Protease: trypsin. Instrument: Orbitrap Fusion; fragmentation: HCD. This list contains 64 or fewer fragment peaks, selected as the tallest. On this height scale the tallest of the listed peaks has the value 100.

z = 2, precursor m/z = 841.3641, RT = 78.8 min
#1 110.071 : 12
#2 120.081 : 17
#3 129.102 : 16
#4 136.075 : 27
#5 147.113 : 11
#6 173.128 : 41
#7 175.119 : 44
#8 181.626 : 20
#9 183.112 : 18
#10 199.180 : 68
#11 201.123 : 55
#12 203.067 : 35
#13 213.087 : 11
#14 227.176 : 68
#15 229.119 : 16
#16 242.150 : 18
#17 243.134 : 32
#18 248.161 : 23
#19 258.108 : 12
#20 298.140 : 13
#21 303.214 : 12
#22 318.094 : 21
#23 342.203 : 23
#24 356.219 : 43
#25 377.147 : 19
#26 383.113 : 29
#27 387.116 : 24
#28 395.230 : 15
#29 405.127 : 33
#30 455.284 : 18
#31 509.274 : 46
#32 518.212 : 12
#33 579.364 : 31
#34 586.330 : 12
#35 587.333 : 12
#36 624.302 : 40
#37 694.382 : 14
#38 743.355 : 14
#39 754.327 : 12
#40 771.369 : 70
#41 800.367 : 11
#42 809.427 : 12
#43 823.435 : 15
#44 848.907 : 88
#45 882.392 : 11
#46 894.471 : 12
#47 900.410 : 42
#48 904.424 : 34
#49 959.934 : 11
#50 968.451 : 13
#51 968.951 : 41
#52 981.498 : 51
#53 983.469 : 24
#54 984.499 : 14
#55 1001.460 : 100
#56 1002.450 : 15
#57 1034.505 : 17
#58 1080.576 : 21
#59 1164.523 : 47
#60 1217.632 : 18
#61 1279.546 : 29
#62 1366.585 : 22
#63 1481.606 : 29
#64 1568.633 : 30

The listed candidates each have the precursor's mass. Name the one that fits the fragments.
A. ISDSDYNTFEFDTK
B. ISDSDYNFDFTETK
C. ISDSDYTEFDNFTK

(C)

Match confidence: near certain
Ion assignments: y1+ +K (147.113), y2+ +T (248.161), y3+ +F (395.230), y4+ +N (509.274), y5+ +D (624.302), y6+ +F (771.369), y7+ +E (900.410), y8+ +T (1001.460), y9+ +Y (1164.523), y10+ +D (1279.546), y11+ +S (1366.585), y12+ +D (1481.606), y13+ +S (1568.633), b2+ +IS (201.123), b5+ +DSD (518.212), y1-H2O+ (129.102), y7-H2O+ (882.392), b2-H2O+ (183.112), b3-H2O+ (298.140), a2+ (173.128), internal-SD (203.067), internal-DSD (318.094), internal-FDN (377.147), internal-SDSD (405.127), Imm-F (120.081), Imm-Y (136.075)